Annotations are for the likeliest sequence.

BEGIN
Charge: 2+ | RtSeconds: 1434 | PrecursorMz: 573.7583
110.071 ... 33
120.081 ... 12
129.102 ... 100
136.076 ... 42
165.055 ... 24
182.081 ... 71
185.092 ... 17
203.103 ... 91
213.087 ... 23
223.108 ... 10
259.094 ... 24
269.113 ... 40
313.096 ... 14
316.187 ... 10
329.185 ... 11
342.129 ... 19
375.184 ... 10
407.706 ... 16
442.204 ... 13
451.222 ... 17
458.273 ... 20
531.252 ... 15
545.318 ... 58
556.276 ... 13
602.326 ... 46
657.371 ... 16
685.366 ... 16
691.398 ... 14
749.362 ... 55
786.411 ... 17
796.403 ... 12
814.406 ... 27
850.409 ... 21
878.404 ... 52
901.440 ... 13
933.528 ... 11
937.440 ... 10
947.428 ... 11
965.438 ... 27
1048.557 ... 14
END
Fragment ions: 182.08 -> y1 +Y | 269.11 -> y2 +S | 458.27 -> b4 | 602.33 -> b6 +SG | 749.36 -> b7 +M(ox) | 375.18 -> b7(2+) | 878.40 -> b8 +E | 965.44 -> b9 +S | 685.37 -> b7-CH4SO | 814.41 -> b8-CH4SO | 901.44 -> b9-CH4SO | 947.43 -> b9-H2O | 850.41 -> a8 | 937.44 -> a9 | 136.08 -> immonium Y
Top hit: SRTLSGM(ox)ESY (0.99)
Chemical formula: C46H75N13O19S; Error: -0.2 ppm; Explained intensity: 43%; Protein's organism: Homo sapiens; Stretches of unproven order: S1-L4, S5-G6

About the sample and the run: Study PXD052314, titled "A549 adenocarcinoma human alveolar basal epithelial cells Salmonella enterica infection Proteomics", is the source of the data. Organisms in this study: Escherichia coli and Homo sapiens. Digestion protocol: none (no protease). Instrument = Orbitrap Exploris 480; fragmentation = HCD.